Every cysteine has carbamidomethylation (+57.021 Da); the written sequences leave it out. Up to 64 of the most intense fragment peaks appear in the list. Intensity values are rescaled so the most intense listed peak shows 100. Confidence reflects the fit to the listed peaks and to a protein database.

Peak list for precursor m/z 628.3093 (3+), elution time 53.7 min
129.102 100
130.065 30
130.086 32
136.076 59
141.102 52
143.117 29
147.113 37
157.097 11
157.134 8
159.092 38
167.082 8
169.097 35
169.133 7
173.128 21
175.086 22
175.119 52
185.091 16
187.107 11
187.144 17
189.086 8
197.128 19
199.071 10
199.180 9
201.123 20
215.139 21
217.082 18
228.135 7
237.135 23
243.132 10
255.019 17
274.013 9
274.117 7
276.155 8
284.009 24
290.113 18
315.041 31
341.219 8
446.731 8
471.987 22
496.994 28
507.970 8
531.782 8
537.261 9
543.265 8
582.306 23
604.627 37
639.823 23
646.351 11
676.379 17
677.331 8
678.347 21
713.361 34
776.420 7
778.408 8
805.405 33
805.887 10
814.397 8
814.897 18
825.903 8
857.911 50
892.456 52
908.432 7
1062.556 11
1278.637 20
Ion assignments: y1+ = 147.113; y2+ = 276.155; y5+ = 676.379; y7+ = 892.456; y7++ = 446.731; y9+ = 1062.556; y9++ = 531.782; y10++ = 582.306; y11+ = 1278.637; y11++ = 639.823; y12++ = 713.361; y13++ = 814.397; y13+++ = 543.265; y14++ = 857.911; y15+++ = 604.627; b2+ = 169.097; y1-H2O+ = 129.102; y1-NH3+ = 130.086; y13-NH3++ = 805.887; a2+ = 141.102; a3+ = 228.135; imm W = 159.092
Top hit: APSW[Oxidation]FDTGLSEMRLEK
Confidence: 90%
Elemental formula: C83H127N21O27S | Monoisotopic mass: 1881.8931 Da | Explained intensity: 46% | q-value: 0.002 | Source protein: Alpha-crystallin B chain (CRYAB, P02511) | Taxon: Homo sapiens | Measured neutral mass: 1881.906 Da

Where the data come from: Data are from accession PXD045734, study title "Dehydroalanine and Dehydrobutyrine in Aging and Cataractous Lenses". Sample: Homo sapiens. Sample details: material: lens fiber cells; extract: urea-insoluble fraction; lens region: cortex. Protease: trypsin. The peptide ions were fragmented by HCD; the mass spectrometer was Q Exactive.